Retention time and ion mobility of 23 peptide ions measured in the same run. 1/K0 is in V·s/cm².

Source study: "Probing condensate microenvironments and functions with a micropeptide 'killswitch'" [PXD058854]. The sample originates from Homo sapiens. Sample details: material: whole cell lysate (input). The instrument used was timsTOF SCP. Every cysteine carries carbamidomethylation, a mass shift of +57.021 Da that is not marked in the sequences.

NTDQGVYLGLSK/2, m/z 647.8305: 29.5 min, 1/K0 0.937
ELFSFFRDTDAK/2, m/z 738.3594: 43.4 min, 1/K0 1.002
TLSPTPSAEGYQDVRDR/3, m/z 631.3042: 22.2 min, 1/K0 0.896
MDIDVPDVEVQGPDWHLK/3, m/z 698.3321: 46.4 min, 1/K0 0.914
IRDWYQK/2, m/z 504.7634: 16.9 min, 1/K0 0.844
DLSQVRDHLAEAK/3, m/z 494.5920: 24.3 min, 1/K0 0.771
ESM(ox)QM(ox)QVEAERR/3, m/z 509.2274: 18.0 min, 1/K0 0.774
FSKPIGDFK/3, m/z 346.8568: 22.2 min, 1/K0 0.717
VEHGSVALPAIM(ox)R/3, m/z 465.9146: 34.7 min, 1/K0 0.760
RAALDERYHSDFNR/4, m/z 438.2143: 16.0 min, 1/K0 0.790
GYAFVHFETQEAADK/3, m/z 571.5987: 32.6 min, 1/K0 0.784
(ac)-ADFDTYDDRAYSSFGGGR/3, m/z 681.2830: 37.7 min, 1/K0 0.925
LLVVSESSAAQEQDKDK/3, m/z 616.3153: 22.2 min, 1/K0 0.891
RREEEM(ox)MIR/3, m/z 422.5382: 14.8 min, 1/K0 0.751
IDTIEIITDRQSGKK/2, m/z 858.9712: 28.8 min, 1/K0 1.105
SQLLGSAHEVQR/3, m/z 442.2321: 17.5 min, 1/K0 0.756
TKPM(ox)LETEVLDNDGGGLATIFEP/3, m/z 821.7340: 54.3 min, 1/K0 0.937
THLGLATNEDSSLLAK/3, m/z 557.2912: 31.5 min, 1/K0 0.820
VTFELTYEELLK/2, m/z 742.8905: 51.6 min, 1/K0 1.030
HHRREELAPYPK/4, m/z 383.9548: 12.2 min, 1/K0 0.694
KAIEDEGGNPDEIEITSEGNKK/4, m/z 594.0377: 21.8 min, 1/K0 0.883
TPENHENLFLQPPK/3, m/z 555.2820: 30.7 min, 1/K0 0.839
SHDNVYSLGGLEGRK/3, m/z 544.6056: 24.0 min, 1/K0 0.832